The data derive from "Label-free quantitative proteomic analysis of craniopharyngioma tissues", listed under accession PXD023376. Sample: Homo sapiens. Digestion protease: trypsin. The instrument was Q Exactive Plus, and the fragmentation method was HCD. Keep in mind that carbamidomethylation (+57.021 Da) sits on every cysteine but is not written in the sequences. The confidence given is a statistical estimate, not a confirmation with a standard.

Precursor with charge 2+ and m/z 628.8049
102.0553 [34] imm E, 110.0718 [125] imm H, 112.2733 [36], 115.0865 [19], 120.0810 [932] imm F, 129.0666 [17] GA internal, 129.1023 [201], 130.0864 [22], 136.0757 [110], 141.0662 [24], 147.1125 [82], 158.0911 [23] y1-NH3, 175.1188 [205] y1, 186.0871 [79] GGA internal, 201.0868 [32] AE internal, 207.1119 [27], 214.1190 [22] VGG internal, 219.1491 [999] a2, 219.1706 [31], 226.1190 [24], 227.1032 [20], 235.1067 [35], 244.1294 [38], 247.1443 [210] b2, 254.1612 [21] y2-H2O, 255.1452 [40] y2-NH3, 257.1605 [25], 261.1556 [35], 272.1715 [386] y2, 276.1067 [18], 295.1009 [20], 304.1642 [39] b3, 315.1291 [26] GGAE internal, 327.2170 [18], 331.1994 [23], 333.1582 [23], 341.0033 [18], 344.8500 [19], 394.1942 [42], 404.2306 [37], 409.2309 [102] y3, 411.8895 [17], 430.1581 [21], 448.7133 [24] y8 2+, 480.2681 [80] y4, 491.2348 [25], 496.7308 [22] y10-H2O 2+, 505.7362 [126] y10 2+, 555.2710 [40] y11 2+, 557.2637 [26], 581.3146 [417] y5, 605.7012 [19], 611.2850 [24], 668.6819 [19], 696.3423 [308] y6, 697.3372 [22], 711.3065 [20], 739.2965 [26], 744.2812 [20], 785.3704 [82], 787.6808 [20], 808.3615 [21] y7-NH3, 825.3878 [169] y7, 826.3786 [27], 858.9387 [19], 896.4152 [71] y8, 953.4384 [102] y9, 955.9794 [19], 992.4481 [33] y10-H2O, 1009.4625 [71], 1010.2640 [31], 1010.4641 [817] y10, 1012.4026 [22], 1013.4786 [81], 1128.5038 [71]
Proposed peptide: FVGGAEN[Deamidated]TAHPR (very high)
Formula: C54H81N17O18
Calculated mass: 1255.5945 Da
Mass error: +0.6 ppm
Intensity explained: 77%
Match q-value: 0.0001
Source protein: Insulin-like growth factor-binding protein 5 (IGFBP5, P24593)
Position in protein: 165-176
Species: Homo sapiens
Neutral mass: 1255.595 Da
Residues the ladder does not order: none